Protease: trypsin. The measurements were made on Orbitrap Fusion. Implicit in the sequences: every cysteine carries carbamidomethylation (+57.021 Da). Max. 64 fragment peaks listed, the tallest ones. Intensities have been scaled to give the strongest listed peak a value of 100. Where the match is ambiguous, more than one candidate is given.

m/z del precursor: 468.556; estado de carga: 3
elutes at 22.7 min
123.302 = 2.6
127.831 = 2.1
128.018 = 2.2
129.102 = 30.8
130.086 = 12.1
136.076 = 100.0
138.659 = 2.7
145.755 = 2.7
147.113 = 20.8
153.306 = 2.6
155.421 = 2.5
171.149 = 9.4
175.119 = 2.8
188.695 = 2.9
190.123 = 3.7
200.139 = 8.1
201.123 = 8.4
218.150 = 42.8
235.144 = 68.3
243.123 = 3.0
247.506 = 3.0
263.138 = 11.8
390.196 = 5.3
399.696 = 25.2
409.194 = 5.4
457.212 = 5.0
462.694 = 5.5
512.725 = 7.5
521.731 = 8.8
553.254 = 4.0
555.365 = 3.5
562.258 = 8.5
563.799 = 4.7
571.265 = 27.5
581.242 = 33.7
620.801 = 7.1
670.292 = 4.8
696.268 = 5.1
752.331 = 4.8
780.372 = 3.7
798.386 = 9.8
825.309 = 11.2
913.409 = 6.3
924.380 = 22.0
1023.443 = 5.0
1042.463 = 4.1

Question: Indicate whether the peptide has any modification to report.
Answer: Yes (deamidation on N8).

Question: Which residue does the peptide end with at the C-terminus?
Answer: Lysine (K)

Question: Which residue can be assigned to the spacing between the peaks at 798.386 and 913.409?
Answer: The residue matching the gap of 115.023 is aspartate (D), residue mass 115.027.

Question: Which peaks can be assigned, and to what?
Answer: 147.11 [y1]; 218.15 [y2]; 390.20 [y4]; 798.39 [y7]; 399.70 [y7(2+)]; 913.41 [y8]; 457.21 [y8(2+)]; 1042.46 [y9]; 521.73 [y9(2+)]; 571.27 [y10(2+)]; 620.80 [y11(2+)]; 263.14 [b2]; 129.10 [y1-18]; 130.09 [y1-17]; 200.14 [y2-18]; 201.12 [y2-17]; 780.37 [y7-18]; 512.73 [y9-18(2+)]; 562.26 [y10-18(2+)]; 235.14 [a2]; 409.19 [internal-DHR]; 136.08 [imm. Y]

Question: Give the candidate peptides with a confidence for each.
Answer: YVVEDHRN(+0.98)GDAK
Conf.: 0.98
Other candidates: none

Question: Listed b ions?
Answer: b2.

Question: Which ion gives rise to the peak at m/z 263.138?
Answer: m/z 263.138 represents b2, namely the first 2 residues (YV), charge 1+.

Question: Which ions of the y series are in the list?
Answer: y1, y2, y4, y7, y8, y9, y10 and y11.

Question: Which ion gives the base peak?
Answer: m/z 136.076 is assigned as imm. Y, that is, the immonium ion of tyrosine.